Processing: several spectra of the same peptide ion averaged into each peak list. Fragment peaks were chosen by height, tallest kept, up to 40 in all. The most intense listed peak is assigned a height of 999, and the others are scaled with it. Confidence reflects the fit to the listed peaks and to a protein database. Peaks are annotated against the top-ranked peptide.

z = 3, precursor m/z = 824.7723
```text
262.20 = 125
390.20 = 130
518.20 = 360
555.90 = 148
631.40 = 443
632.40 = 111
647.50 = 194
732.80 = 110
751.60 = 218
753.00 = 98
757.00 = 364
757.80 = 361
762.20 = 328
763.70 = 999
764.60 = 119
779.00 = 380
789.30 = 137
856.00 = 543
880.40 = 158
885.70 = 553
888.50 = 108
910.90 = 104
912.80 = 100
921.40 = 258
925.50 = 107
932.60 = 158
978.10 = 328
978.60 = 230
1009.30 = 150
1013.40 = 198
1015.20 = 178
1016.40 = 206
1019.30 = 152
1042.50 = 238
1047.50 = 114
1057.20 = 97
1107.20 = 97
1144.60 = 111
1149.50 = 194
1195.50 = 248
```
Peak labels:
262.20  y2
390.20  y3
518.20  y4
631.40  y5
762.20  y6
932.60  y8
1047.50  y9
925.50  y17²⁺
1144.60  y21²⁺
1195.50  b12
856.00  b17²⁺
921.40  b18²⁺
978.10  b19²⁺
1042.50  b20²⁺
1149.50  b22²⁺
632.40  y5 isotope
Likeliest peptide: AIPIVEAM(+15.99)AALVVMDAVMIQQSR
Certainty: likely
Alternative assignments: AIPIVEAMAALVVM(+15.99)DAVMIQQSR (unlikely)
Positional isomers that this scan does not fully resolve.
From protein: Chorismate synthase (SPCC1223.14, O74413)

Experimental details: Organism of origin: Schizosaccharomyces pombe. Spectra were acquired by CID fragmentation. Fragment masses are of low resolution, good to about 0.5 m/z.